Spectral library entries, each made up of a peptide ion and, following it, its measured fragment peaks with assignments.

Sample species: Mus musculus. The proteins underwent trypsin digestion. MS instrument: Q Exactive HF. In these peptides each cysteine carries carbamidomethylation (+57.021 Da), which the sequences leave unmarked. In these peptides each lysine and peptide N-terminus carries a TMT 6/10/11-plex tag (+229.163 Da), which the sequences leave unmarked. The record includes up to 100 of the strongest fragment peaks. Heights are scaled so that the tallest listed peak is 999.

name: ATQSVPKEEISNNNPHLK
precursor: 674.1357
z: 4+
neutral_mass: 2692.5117
mz: [489.360, 376.276, 230.170, 617.346, 714.909, 313.713, 723.472, 626.419, 716.414, 235.119, 242.150, 530.314, 599.335, 777.450, 301.207, 929.010, 362.239, 713.403, 688.419, 207.124, 771.451, 650.387, 871.988, 776.447, 646.380, 402.255, 986.032, 700.911, 386.260, 318.705, 698.404, 585.866, 166.061, 826.488, 315.109, 273.212, 589.351, 300.171, 477.323, 977.518, 814.968, 251.150, 1141.606, 1105.632, 545.333, 584.360, 271.119, 757.454, 720.428, 176.160, 1006.564, 223.155, 225.123, 1255.650, 357.205, 685.409, 891.536, 730.051, 455.318, 488.357, 1027.563, 173.150, 805.962, 890.533, 719.425, 380.239, 1005.561, 857.989, 188.160, 211.541, 419.281, 162.103, 229.093, 186.153, 915.013, 499.344, 1238.623, 184.072, 862.982, 211.536, 211.505, 663.408, 353.234, 313.244, 963.523, 329.239, 343.161, 636.402, 202.082, 670.409, 502.319, 375.272, 230.113, 913.520, 871.489, 229.167, 384.245, 636.393, 208.097, 1104.635]
i: [999, 772, 609, 440, 342, 341, 324, 285, 276, 261, 215, 200, 173, 151, 137, 133, 129, 127, 123, 119, 116, 108, 106, 92, 89, 88, 87, 85, 85, 85, 85, 84, 78, 76, 73, 71, 71, 64, 63, 60, 59, 57, 57, 57, 57, 56, 56, 55, 54, 54, 53, 52, 50, 50, 49, 48, 48, 47, 46, 45, 42, 41, 40, 36, 35, 35, 34, 34, 34, 34, 33, 33, 33, 33, 32, 31, 31, 31, 31, 31, 30, 30, 30, 29, 28, 28, 28, 28, 27, 27, 27, 26, 26, 26, 26, 25, 25, 25, 25, 24]
label: ["y2", "y1", "intact tag", "b4", "b9++", "y3++", "y4", "y3", "b5", "int(PH)", null, "b3", "b4-H2O", null, "b1", "b13++", "y4++", "int(PKEE)", "a5", "int(PH-CO)", "b10++", "b8++", "b12++", null, null, "b2", "b14++", null, null, null, "b5-H2O", "b7++", null, "int(PKEEI)", null, "a1", "a4", null, null, "b14-NH3++", "b11++", "int(HL)", null, null, null, "int(PKE)", null, null, null, null, null, "int(HL-CO)", null, null, null, null, null, null, "int(PK)", null, null, null, "b11-H2O++", null, null, null, null, null, null, null, null, null, "int(NN)", null, null, null, null, "int(SN-H2O)", "b12-H2O++", null, null, null, null, null, null, null, null, null, "int(SN)", null, "a3", null, "int(TQ)", "int(PKEEIS)", null, null, "b2-H2O", null, null, null]
Probability correct: 99%

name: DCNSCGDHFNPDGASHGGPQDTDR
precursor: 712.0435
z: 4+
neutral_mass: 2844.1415
mz: [1038.384, 845.376, 175.119, 574.228, 588.225, 391.194, 718.781, 788.355, 682.920, 230.171, 619.272, 212.541, 706.304, 345.198, 225.099, 731.333, 491.721, 693.910, 120.081, 341.146, 923.357, 195.088, 688.420, 647.763, 472.310, 270.109, 982.436, 661.760, 506.221, 213.087, 226.119, 505.229, 710.268, 866.334, 893.531, 853.331, 709.776, 940.386, 1175.444, 678.308, 353.655, 285.135, 304.042, 579.220, 376.276, 705.305, 591.277, 838.340, 197.104, 310.115, 477.233, 1197.528, 158.093, 253.093, 828.349, 565.221, 333.086, 167.093, 696.269, 1037.380, 1069.469, 381.167, 682.421, 767.307, 824.819, 212.103, 257.140, 679.279, 242.124, 273.120, 688.292, 207.088, 264.109, 242.150, 966.398, 273.213, 634.282, 325.162, 295.141, 133.043, 292.104, 489.195, 508.714, 239.114, 557.221, 179.093, 398.168, 290.146, 282.120, 248.181, 482.715, 136.076, 313.151, 293.077, 428.178, 399.178, 1021.358, 1051.454, 367.125, 1322.517]
i: [999, 928, 653, 640, 566, 554, 420, 374, 365, 293, 226, 211, 199, 198, 194, 189, 162, 161, 158, 156, 154, 152, 151, 147, 144, 143, 137, 132, 127, 125, 116, 113, 113, 109, 109, 105, 102, 101, 101, 83, 83, 81, 81, 80, 79, 78, 77, 75, 75, 75, 75, 75, 73, 72, 72, 72, 68, 65, 63, 60, 60, 59, 59, 59, 59, 58, 55, 55, 55, 55, 55, 54, 53, 52, 52, 52, 52, 50, 50, 49, 49, 48, 47, 46, 32, 32, 32, 32, 31, 30, 30, 30, 29, 29, 29, 28, 28, 28, 27, 27]
label: ["b7", "y8", "y1", null, "b8++", "y3", "b10++", "y7", null, "intact tag", "b3", null, "b4", "b1", "int(SH)", "y6", "y9++", null, "immonium F", "int(PQD)", "b6", "int(HG)", null, null, null, "int(PDG)", "y9", "b9++", "y4", "int(PD)", "int(PQ)", "b2", "b10-NH3++", "b5", null, "b13++", "b10-H2O++", null, "b8", "a4", null, "int(HF)", null, "b8-H2O++", null, "y14++", "a3", "a5", "int(SH-CO)", "int(GDH)", "a2", "y12", "y1-NH3", "int(DH)", "y8-NH3", null, "int(CGD)", "int(HG-CO)", null, null, "y10", null, null, "b11++", "b12++", "int(NP)", "int(HF-CO)", null, null, "y2-NH3", "b4-H2O", "int(SH-H2O)", "int(SHG-H2O)", null, null, null, "y5", null, null, "immonium C(cam)", null, "y4-NH3", null, null, "int(PQDTD)", null, "int(GPQD)", "y2", "int(SHG)", null, "y9-H2O++", null, null, null, "int(PDGAS)", "int(HFN)", "b7-NH3", "y10-H2O", null, "b9"]
Probability correct: 99%

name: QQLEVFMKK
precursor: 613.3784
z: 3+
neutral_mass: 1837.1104
mz: [230.170, 376.276, 486.288, 728.415, 120.081, 841.002, 358.229, 188.160, 136.076, 176.160, 827.484, 330.234, 840.499, 175.157, 390.201, 657.359, 599.372, 175.119, 1521.860, 421.721, 854.516, 544.275, 248.181, 473.328, 1011.644, 543.370, 974.551, 430.286, 1195.715, 705.378, 458.292, 853.515, 386.260, 785.499, 864.573, 200.103, 229.167, 1068.580, 733.536, 1523.864, 313.243, 710.120, 555.659, 242.150, 1082.626, 676.923, 247.197, 700.419, 611.701, 1110.716, 171.077, 620.380, 287.006, 506.323, 707.445, 1723.266, 843.441, 158.136, 432.792, 1306.742, 1239.754, 630.366, 477.322, 471.349, 505.320, 657.726, 819.953, 839.999, 794.462, 577.410, 520.109, 240.098, 362.206, 186.153, 143.118, 133.043, 200.140]
i: [999, 340, 157, 156, 153, 150, 137, 135, 115, 95, 88, 81, 70, 62, 59, 56, 55, 54, 53, 52, 52, 51, 49, 48, 48, 31, 30, 28, 27, 25, 24, 24, 24, 24, 24, 23, 23, 23, 22, 22, 22, 21, 21, 21, 21, 20, 20, 20, 19, 19, 18, 18, 18, 18, 18, 18, 17, 17, 17, 17, 17, 17, 17, 17, 17, 16, 16, 16, 16, 16, 16, 16, 16, 15, 15, 15, 15]
label: ["intact tag", "y1", "b2", "b4", "immonium F", null, "b1", null, null, null, "b5", "a1", null, null, null, null, "b3", null, null, null, null, null, null, null, "y4", null, "b6", null, null, null, "a2", null, null, null, "y3", null, null, null, "y2", null, null, null, null, null, null, "y7++", null, "a4", null, "y5", null, "y6++", null, "y4++", null, null, null, null, "y3++", null, "y6", null, null, null, null, null, null, null, null, null, null, null, null, null, null, null, null]
Probability correct: 99%

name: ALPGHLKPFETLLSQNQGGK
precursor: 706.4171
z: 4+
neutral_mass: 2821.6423
mz: [230.170, 588.387, 490.319, 414.291, 301.207, 568.366, 376.276, 392.594, 433.297, 544.661, 353.216, 762.482, 601.351, 618.377, 574.390, 816.486, 245.128, 550.664, 774.968, 339.218, 732.420, 517.316, 825.494, 457.208, 374.171, 217.134, 882.035, 226.082, 386.297, 248.181, 516.982, 273.212, 818.509, 216.098, 686.440, 715.394, 386.260, 868.038, 475.219, 243.109, 930.486, 587.884, 464.636, 835.536, 313.244, 677.429, 198.087, 120.081, 803.477, 300.687, 473.968, 947.511, 471.349, 173.150, 181.061, 409.757, 811.497, 209.056, 349.196, 731.430, 186.153, 973.589, 843.452, 560.308, 535.989, 760.972, 814.468, 507.650, 1020.650, 938.577, 600.367, 201.124, 132.077, 573.024, 544.326, 710.448, 225.098, 313.114, 697.383, 588.360, 229.167, 945.560, 176.160, 489.316, 628.363, 698.368, 305.118, 156.123, 136.076, 215.139, 505.318, 341.174, 188.160, 330.141, 541.667, 734.487, 337.114, 570.293, 175.119, 349.686]
i: [999, 839, 833, 520, 392, 367, 342, 310, 284, 282, 268, 200, 190, 188, 175, 161, 153, 144, 142, 135, 135, 124, 122, 112, 111, 110, 110, 108, 107, 102, 102, 99, 90, 88, 83, 82, 80, 76, 75, 73, 72, 71, 67, 67, 65, 64, 62, 61, 61, 60, 60, 59, 57, 54, 54, 53, 52, 50, 49, 49, 48, 46, 45, 44, 44, 44, 43, 42, 42, 42, 41, 40, 39, 39, 38, 38, 38, 38, 37, 37, 37, 37, 36, 35, 35, 35, 33, 32, 32, 32, 30, 30, 30, 29, 29, 29, 29, 29, 28, 28]
label: ["intact tag", "b7++", "y3", "b2", "b1", "b4", "y1", "b7+++", "y2", null, "b5++", "int(PGHLK)", "y4-NH3", "y4", null, "b11-H2O++", "int(PF)", "b11+++", "b10++", null, "y5", "b10+++ 13C", "b11++", null, "int(PFE)", "int(PF-CO)", "b12++", null, "a2", null, "b10+++", "a1", "b6", "int(SQ)", null, "y5-NH3", null, null, "int(PFET)", "int(QN)", "y7-NH3", null, null, null, null, null, "int(SQ-H2O)", "immonium F", null, null, "b9+++", "y7", "int(LK)", null, null, "b6++", null, null, null, "int(KPFE)", null, null, "y6-NH3", null, null, null, null, null, null, "b13++", "y4-H2O", "int(LS)", null, null, null, "b9++", null, null, null, "b12+++", null, null, null, null, null, null, null, null, null, "int(TL)", null, null, null, "int(SQN)", null, null, null, null, null, null]
Probability correct: 99%

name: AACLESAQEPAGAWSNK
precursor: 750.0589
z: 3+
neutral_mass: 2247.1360
mz: [230.170, 532.275, 577.350, 774.402, 376.276, 645.359, 763.430, 861.433, 226.119, 136.076, 474.240, 490.318, 843.423, 159.092, 1059.578, 372.244, 447.313, 836.471, 301.207, 891.488, 141.102, 297.156, 576.355, 932.470, 169.097, 746.406, 233.128, 816.393, 269.161, 1060.529, 504.280, 617.365, 588.282, 456.256, 241.082, 258.108, 739.418, 1189.571, 175.119, 199.071, 441.266, 914.460, 422.215, 343.254, 188.160, 834.468, 159.076, 389.271, 962.526, 574.303, 266.641, 212.635, 315.259, 701.368, 200.103, 337.150, 904.477, 240.098, 273.212, 359.213, 181.061, 1342.694, 949.497, 833.438, 473.292, 176.160, 1341.692, 323.183, 212.103, 885.415, 344.248, 217.082, 515.832, 673.371, 614.408, 1230.532, 248.181, 261.123, 651.839, 529.318, 554.349, 431.220, 387.704, 1157.576, 287.135, 463.308, 277.678, 229.167, 252.134, 770.424, 439.230, 1028.527, 331.217, 1032.536, 312.155, 903.425, 330.270, 1032.468, 455.240, 313.244]
i: [999, 692, 548, 442, 402, 359, 322, 318, 314, 294, 266, 249, 220, 196, 196, 176, 175, 164, 157, 154, 144, 142, 137, 132, 129, 129, 127, 127, 126, 122, 120, 117, 102, 100, 98, 96, 95, 95, 95, 89, 87, 84, 77, 76, 76, 74, 74, 72, 70, 69, 69, 68, 67, 66, 66, 64, 63, 62, 62, 61, 59, 57, 57, 53, 51, 48, 47, 47, 45, 45, 44, 44, 44, 43, 43, 41, 40, 40, 40, 39, 39, 38, 38, 38, 38, 37, 37, 37, 36, 35, 35, 34, 33, 33, 33, 33, 32, 32, 32, 32]
label: ["intact tag", "b3", "y3", "b5", "y1", "b4", "y4", "b6", "int(PAG)", null, null, "y2", "b6-H2O", "immonium W", "y8", "b2", null, null, "b1", "y6", "int(PA-CO)", "int(PAGA)", null, "b7", "int(PA)", "y4-NH3", null, null, null, "b8", "a3", "a4", null, null, null, "int(QE)", null, "b9", null, "int(ES-H2O)", null, "b7-H2O", null, null, null, "y5", "int(SA)", null, "y7", null, null, null, null, null, "int(AQ)", null, "a7", "int(QE-H2O)", "a1", null, null, null, null, "a6", "y2-NH3", null, null, null, null, null, "a2", "int(ES)", null, null, null, null, null, null, null, null, null, null, null, null, "int(SAQ)", null, null, null, null, null, null, null, null, "a8", null, null, null, null, null, null]
Probability correct: 90%